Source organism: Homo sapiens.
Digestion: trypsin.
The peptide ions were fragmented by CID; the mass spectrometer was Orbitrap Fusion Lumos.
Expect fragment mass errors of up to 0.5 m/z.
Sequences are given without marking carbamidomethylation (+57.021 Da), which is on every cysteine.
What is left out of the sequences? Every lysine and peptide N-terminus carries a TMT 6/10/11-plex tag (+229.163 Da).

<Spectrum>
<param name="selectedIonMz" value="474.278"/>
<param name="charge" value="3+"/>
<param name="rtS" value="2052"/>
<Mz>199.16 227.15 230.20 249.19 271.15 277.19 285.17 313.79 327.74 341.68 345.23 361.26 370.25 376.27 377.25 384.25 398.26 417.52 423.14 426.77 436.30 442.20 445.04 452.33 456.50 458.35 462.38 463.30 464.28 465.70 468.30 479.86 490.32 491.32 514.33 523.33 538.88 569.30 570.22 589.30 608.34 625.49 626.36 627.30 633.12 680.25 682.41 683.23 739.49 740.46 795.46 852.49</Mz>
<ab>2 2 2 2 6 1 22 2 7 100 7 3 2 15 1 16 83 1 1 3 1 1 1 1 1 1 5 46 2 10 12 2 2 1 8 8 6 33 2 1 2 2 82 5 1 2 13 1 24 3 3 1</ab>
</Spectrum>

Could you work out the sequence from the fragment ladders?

The neutral mass is 1419.812 Da for the 3+ precursor at m/z 474.278.

The y ladder begins at 19.018 (water plus a proton) and is read from the C-terminus:
y1 376.27: +357.25 = K(+229.16)
y2 463.30: +87.03 = S
y3 626.36: +163.06 = Y
y4 739.49: +113.13 = L/I
End of the y ladder to MH+: 681.33 = residues not identified by this step

b series from the N-terminal end, starting value H+ (1.007):
b1 345.23: +344.22 = D with the terminal +229.16
b3 569.30: +224.07 = tentatively H + S, order unknown
b4 682.41: +113.11 = L/I
b5 795.46: +113.05 = L/I
Beyond the last b ion, up to the whole peptide (MH+, less water): 607.35 = residues not identified by this step

Combined: D{224.07}LLYSK. These steps give only the mass of each gap. Read L as L or I.

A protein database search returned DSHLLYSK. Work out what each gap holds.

224.07 Da is SH, whose residues add up to 224.091.
Peptide mass: 1419.813 Da (calculated).

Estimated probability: 0.99
Ions assigned:
376.27 → y1
463.30 → y2
626.36 → y3
313.79 → y3++
739.49 → y4
426.77 → y5++
538.88 → y7++
345.23 → b1
569.30 → b3
285.17 → b3++
682.41 → b4
341.68 → b4++
795.46 → b5
398.26 → b5++
523.33 → b7++
361.26 → y4-H2O++
514.33 → b7-H2O++
468.30 → precursor-H2O+++
377.25 → y1 13C
464.28 → y2 13C
570.22 → b3 13C
627.30 → y3 13C
683.23 → b4 13C
740.46 → y4 13C